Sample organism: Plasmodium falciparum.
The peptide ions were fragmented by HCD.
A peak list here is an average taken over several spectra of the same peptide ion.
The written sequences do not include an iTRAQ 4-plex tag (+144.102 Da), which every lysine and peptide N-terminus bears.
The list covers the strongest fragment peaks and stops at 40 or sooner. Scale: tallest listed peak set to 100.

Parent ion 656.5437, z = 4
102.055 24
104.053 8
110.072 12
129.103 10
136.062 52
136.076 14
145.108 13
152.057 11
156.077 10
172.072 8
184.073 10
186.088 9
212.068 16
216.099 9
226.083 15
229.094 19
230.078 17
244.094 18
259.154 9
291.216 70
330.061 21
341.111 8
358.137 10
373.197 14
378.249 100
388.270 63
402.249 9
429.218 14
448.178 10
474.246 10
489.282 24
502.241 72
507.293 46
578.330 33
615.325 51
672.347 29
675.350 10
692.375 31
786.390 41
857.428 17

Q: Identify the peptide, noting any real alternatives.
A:
  NNELGNANDNNEMNNENAESK, 99%

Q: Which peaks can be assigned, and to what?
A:
102.055,imm(E)
104.053,imm(M)
145.108,intact tag
172.072,int(GN)
186.088,int(NA)
216.099,int(NE-CO)
226.083,int(NE-H2O)
229.094,int(NN)
230.078,int(ND)
244.094,int(NE)
259.154,b1+
291.216,y1+
358.137,int(NNE)
373.197,b2+
378.249,y2+
474.246,a3+
489.282,y3-H2O+
502.241,b3+
507.293,y3+
578.330,y4+
615.325,b4+
672.347,b5+
675.350,y5-NH3+
692.375,y5+
786.390,b6+
857.428,b7+

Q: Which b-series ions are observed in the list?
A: b1, b2, b3, b4, b5, b6 and b7.

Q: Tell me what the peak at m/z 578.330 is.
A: Assignment for m/z 578.330: y4+, i.e. the last 4 residues (AESK), charge 1+.

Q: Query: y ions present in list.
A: y1, y2, y3, y4 and y5.